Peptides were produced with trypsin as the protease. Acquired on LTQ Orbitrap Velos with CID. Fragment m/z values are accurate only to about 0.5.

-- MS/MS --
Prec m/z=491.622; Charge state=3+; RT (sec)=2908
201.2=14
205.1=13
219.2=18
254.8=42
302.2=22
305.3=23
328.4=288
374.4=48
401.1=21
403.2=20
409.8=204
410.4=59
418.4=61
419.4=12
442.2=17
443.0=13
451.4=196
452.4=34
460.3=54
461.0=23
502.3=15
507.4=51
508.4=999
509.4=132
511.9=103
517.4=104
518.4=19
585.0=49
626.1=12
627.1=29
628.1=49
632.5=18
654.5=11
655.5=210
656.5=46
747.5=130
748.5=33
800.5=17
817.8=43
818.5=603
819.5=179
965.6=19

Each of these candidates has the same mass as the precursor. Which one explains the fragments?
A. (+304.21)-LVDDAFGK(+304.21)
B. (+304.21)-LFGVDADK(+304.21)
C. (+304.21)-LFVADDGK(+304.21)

(A)

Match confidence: very strong
Assignments:
- y2²⁺, 254.8
- y3²⁺, 328.4
- b4²⁺, 374.4
- b5²⁺, 409.8
- b1, 418.4
- b1 isotope, 419.4
- y1, 451.4
- y1 isotope, 452.4
- y2, 508.4
- y2 isotope, 509.4
- b7²⁺, 511.9
- b2, 517.4
- b2 isotope, 518.4
- b3, 632.5
- y3, 655.5
- y3 isotope, 656.5
- b4, 747.5
- b4 isotope, 748.5
- b5, 818.5
- b5 isotope, 819.5
- b6, 965.6